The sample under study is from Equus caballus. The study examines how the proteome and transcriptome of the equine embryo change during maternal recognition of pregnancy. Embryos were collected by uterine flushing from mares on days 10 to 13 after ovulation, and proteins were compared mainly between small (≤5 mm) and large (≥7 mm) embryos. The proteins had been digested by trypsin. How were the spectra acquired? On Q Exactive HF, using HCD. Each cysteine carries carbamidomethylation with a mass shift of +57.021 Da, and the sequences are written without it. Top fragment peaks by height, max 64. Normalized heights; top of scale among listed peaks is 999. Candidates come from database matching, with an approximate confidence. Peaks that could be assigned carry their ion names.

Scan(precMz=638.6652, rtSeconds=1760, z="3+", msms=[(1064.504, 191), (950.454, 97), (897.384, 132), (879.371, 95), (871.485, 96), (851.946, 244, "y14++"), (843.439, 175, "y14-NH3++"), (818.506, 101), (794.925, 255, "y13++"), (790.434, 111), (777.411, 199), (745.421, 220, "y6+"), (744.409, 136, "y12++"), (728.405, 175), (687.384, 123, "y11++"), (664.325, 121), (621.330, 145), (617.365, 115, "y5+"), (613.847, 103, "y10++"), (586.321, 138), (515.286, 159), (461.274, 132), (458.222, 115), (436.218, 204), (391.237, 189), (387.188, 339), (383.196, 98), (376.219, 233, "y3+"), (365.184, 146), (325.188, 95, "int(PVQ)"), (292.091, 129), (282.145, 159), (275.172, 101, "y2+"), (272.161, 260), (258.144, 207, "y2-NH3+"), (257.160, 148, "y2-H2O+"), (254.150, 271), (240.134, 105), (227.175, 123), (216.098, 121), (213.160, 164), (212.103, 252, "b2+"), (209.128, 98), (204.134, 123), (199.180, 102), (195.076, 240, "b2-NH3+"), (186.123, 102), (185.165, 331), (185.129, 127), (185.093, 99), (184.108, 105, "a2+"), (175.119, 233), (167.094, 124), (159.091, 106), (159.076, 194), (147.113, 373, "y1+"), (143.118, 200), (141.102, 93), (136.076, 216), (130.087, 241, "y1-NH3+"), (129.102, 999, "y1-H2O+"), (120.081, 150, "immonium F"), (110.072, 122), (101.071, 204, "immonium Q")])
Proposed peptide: NPNTNFREPVQQLTQK
How sure: confident, 99%
Modifications: none | Molecular formula: C82H132N26O27 | Theoretical neutral mass: 1912.9755 Da | Error: -0.9 ppm | Matched intensity: 42% | Bonds covered: 10 of 15 | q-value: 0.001 | Protein match: Spermidine synthase (SRM, A0A9L0TT57) | Measured neutral mass: 1912.974 Da | Order not fixed by the main ion series: N1-P2, R7-V10, Q12-L13